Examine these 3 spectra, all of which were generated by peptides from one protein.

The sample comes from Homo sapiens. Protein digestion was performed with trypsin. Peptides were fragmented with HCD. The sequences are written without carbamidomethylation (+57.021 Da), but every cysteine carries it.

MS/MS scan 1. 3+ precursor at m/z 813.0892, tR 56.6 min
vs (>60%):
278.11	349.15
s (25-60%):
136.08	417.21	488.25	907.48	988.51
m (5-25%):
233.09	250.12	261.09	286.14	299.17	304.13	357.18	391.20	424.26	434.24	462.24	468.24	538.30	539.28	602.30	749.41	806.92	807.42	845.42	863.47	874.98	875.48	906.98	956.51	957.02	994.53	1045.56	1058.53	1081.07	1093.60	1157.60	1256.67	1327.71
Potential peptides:
1. YNALYSLDGLAVVNVKDNPPM[Oxidation]K: 0.99
Peak labels:
  136.08 imm Y
  250.12 a2
  261.09 b2-NH3
  278.11 b2
  286.14 int LDG
  299.17 int NAL
  349.15 b3
  357.18 int DGLA
  391.20 y3
  424.26 y4-CH4SO
  462.24 b4
  488.25 y4
  538.30 y5-CH4SO
  602.30 y5
  749.41 y14++
  806.92 y15++
  807.42 y15++ iso1
  845.42 y7
  863.47 y16++
  874.98 y17-CH4SO++
  875.48 y17-CH4SO++ iso1
  906.98 y17++
  907.48 y17++ iso1
  956.51 y18-CH4SO++
  957.02 y18-CH4SO++ iso1
  988.51 y18++
  994.53 y9-CH4SO
  1058.53 y9
  1093.60 y10-CH4SO
  1157.60 y10
  1256.67 y11
  1327.71 y12

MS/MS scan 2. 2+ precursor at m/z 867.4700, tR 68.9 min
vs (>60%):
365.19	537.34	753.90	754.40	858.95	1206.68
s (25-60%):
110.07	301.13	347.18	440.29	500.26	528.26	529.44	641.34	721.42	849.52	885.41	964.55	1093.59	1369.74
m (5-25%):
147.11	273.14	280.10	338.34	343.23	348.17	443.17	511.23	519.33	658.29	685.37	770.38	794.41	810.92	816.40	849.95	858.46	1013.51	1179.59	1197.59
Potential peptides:
1. LNHYLEDKPSPPPVK: 0.99
Peak labels:
  110.07 imm H
  147.11 y1
  273.14 int HY-CO
  301.13 int HY
  343.23 y3
  347.18 b3-H2O
  348.17 b3-NH3
  365.19 b3
  440.29 y4
  500.26 a4
  511.23 b4-NH3
  528.26 b4
  537.34 y5
  641.34 b5
  685.37 y12++
  721.42 y7
  753.90 y13++
  754.40 y13++ iso1
  770.38 b6
  794.41 b14++
  810.92 y14++
  849.52 y8
  858.46 parent-H2O++
  858.95 parent-NH3++
  885.41 b7
  964.55 y9
  1013.51 b8
  1093.59 y10
  1179.59 b10-H2O
  1197.59 b10
  1206.68 y11
  1369.74 y12

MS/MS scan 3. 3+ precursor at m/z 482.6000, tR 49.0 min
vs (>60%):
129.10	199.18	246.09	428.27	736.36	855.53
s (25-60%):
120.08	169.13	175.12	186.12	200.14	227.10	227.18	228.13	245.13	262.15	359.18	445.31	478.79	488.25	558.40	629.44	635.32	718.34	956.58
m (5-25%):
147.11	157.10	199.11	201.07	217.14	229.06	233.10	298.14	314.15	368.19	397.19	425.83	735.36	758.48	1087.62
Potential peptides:
1. MNLMTPEALGKLK: 0.99
Peak labels:
  129.10 y1-H2O
  147.11 y1
  229.06 b2-NH3
  246.09 b2
  298.14 int PEA
  359.18 b3
  428.27 y8++
  445.31 y4
  478.79 y9++
  558.40 y5
  629.44 y6
  758.48 y7
  855.53 y8
  956.58 y9
  1087.62 y10

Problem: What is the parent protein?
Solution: Exocyst complex component 8 (EXOC8, Q8IYI6).

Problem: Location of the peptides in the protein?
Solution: YNALYSLDGLAVVNVKDNPPMK (227-248), LNHYLEDKPSPPPVK (363-377), MNLMTPEALGKLK (578-590).

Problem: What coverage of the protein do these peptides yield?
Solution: Of the 725 residues in the protein, the peptides cover 50, or 7%.